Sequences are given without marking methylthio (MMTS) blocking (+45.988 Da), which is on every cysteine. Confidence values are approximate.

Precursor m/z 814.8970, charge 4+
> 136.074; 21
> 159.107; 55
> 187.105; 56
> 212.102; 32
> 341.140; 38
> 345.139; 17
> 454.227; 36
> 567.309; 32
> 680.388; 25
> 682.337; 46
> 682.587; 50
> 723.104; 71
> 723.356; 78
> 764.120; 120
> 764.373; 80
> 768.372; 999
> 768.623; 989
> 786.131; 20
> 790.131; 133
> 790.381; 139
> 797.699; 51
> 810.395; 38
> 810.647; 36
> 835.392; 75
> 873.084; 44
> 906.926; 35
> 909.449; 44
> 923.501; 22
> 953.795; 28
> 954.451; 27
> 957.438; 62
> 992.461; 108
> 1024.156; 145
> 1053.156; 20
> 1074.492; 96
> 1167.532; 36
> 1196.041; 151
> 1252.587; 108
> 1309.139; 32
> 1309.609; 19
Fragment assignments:
ion	m/z
y2 +YY	345.139
y15++	906.926
y16++ +T	957.438
y18++ +YA	1074.492
y19++ +W	1167.532
y20++ +G	1196.041
y20+++	797.699
y21++ +L	1252.587
y21+++	835.392
y22++ +I	1309.139
y22+++	873.084
y24+++ +EL	953.795
y26+++ +PN	1024.156
y26++++	768.372
y27+++ +S	1053.156
y27++++	790.131
b2 +VS	187.105
b9	923.501
precursor-H2O++++	810.395
precursor-NH3++++	810.647
internal PNE	341.140
internal PNEL	454.227
internal PNELI	567.309
internal PNELIL	680.388
Y immonium	136.074
y26++++ 13C	768.623
y27++++ 13C	790.381
Proposed sequence: VSPNELILGWYATGHDITEHSVLIHEYY
Confidence: good
Calculated mass: 3255.5877 Da
Error: -8.8 ppm
Intensity explained: 82%
Cleavage: one end was not made by the enzyme
Residues the ladder does not order: P3-N4, E5-L6, Y11-A12, G14-E26

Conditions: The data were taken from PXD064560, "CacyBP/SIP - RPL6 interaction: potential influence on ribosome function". This one is from Mus musculus. Sample details: strain: NB2a neuroblastoma cell line; material: cell lysate. Digestion protease: trypsin.